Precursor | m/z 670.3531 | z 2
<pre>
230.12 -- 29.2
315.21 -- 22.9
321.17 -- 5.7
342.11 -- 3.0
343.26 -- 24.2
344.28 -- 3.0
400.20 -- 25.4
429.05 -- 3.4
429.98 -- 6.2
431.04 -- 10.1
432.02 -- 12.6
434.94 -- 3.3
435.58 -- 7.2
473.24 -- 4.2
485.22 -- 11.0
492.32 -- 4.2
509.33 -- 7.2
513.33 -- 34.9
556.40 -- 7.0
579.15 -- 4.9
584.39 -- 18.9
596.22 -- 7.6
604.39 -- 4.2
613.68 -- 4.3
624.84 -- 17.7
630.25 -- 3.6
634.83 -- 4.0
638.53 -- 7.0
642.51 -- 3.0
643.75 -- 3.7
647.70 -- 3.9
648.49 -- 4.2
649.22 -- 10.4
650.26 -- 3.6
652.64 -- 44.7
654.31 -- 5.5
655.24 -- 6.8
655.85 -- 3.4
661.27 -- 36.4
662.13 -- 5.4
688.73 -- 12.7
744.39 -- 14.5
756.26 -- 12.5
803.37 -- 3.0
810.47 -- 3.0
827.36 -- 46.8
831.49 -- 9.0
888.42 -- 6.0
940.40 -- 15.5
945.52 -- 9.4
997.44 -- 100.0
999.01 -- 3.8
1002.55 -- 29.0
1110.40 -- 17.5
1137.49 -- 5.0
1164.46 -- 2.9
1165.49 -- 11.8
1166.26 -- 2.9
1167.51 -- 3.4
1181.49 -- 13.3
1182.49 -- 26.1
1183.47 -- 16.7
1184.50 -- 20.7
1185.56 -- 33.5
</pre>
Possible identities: not identified

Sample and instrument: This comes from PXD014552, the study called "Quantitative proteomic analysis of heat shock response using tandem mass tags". The material is from Saccharomyces cerevisiae. Recorded for this sample: run type: fraction series; method: TMT 2-plex, multinotch SPS-MS3, Orbitrap Fusion; fraction: super-fraction 5. Low-resolution MS/MS; allow 0.5 m/z on fragment masses.